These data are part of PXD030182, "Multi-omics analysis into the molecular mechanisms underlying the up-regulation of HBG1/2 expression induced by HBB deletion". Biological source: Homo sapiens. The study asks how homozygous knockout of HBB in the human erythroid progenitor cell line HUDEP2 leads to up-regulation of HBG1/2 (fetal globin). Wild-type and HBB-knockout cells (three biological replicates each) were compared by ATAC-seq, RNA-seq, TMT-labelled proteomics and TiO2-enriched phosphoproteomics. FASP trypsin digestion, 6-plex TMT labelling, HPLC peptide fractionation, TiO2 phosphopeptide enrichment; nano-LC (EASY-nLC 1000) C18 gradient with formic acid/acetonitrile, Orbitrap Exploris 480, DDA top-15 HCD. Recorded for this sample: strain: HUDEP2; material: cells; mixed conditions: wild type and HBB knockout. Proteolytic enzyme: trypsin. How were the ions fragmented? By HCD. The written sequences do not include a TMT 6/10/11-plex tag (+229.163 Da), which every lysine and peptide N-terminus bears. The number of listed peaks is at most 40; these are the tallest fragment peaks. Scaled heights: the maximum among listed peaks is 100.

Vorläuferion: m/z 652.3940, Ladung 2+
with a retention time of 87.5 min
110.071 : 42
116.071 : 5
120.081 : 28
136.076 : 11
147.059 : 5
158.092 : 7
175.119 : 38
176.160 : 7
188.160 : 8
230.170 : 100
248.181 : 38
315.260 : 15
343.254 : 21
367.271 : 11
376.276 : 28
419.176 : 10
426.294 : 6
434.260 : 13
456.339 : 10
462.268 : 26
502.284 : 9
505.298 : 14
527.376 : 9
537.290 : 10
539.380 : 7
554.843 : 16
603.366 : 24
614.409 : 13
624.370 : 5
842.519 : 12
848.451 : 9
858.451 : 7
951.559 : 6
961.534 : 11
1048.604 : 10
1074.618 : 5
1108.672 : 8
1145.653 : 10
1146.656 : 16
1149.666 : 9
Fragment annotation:
y(1)-NH3 158.092
y(1) 175.119
cleaved tag 230.170
a(1) 315.260
b(1) 343.254
b(2) 456.339
y(4) 462.268
b(3) 527.376
b(4) 614.409
b(6) 842.519
y(8) 848.451
y(9) 961.534
Peptide matches:
- LLASIN[Deamidated]STVR - high, 99%
Chemical formula: C54[13C]4H103N14[15N]O18
Precursor mass error: +1.9 ppm
Intensity explained: 42%
Bonds covered: 6 of 9
Source protein: DNA damage-binding protein 1 (DDB1, Q16531)
Residues whose order the peaks leave open: I5-N6, S7-V9